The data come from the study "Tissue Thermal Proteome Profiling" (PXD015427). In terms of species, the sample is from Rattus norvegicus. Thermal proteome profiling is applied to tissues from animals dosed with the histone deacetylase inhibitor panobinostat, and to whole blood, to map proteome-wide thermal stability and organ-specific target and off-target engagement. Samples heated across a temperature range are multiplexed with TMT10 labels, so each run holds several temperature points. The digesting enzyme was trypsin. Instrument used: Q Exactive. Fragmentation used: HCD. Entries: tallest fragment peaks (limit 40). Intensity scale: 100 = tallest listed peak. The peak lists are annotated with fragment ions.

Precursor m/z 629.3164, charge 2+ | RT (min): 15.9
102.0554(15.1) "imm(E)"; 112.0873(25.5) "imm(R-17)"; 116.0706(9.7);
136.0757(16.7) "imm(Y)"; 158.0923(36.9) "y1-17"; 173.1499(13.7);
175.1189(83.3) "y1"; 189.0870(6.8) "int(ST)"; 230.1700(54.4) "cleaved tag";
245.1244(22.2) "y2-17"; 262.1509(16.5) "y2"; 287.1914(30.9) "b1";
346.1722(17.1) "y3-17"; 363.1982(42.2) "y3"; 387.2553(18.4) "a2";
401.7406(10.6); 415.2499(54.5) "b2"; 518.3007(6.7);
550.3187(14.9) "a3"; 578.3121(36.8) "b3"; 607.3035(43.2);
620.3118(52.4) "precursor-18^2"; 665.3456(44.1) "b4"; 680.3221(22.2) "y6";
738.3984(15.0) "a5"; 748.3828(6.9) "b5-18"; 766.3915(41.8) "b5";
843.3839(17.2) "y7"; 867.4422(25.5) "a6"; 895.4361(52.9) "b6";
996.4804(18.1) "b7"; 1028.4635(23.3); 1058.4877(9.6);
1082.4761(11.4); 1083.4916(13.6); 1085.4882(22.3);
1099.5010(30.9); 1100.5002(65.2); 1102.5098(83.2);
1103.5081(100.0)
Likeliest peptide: (+229.16)-GQYSTETSR - 99%
Modifications: a TMT 6/10/11-plex tag on the N-terminus
Error: -1.4 ppm
Backbone bonds with an ion: 8 of 8
Protein match: Sidekick cell adhesion molecule 1 (Sdk1, A0A8I6A427)
Protein positions: 847-855
Taxon: Rattus norvegicus
Order not fixed by the main ion series: none